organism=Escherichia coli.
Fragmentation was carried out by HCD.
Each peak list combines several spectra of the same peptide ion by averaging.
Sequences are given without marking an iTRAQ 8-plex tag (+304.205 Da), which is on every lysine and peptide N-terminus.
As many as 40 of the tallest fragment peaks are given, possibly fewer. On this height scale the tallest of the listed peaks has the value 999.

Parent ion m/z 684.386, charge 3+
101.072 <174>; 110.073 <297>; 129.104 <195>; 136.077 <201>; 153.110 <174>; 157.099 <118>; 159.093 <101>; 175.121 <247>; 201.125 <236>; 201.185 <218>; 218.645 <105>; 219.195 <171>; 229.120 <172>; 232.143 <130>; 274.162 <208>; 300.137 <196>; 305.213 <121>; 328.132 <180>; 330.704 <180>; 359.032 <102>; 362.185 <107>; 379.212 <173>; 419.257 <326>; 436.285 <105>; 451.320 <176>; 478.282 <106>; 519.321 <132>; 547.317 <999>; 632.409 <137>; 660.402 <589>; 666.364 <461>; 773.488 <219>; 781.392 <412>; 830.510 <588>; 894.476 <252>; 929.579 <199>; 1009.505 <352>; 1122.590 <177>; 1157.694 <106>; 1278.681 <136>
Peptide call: NQIIGVLDIDSTVFGR
Estimated confidence: very high, 99%
Close rivals: none close
Modified residues: only the fixed ones | Formula: C84[13C]7H151N24[15N]O28 | Theoretical neutral mass: 2050.1366 Da | Protein: Free methionine-R-sulfoxide reductase (msrC, P76270) | Position in protein: 116-131 | Residues the ladder does not order: S11-T12
Ion assignments:
Q immonium: 101.07
internal-GV-CO: 129.10
internal-GV: 157.10
y1: 175.12
internal-TV: 201.13
internal-LD: 229.12
y2: 232.14
whole tag: 305.21
y3-NH3: 362.19
y3: 379.21
b1: 419.26
y4: 478.28
a2: 519.32
b2: 547.32
a3: 632.41
b3: 660.40
y6: 666.36
b4: 773.49
y7: 781.39
b5: 830.51
y8: 894.48
b6: 929.58
y9: 1009.51
y10: 1122.59
b8: 1157.69
y12: 1278.68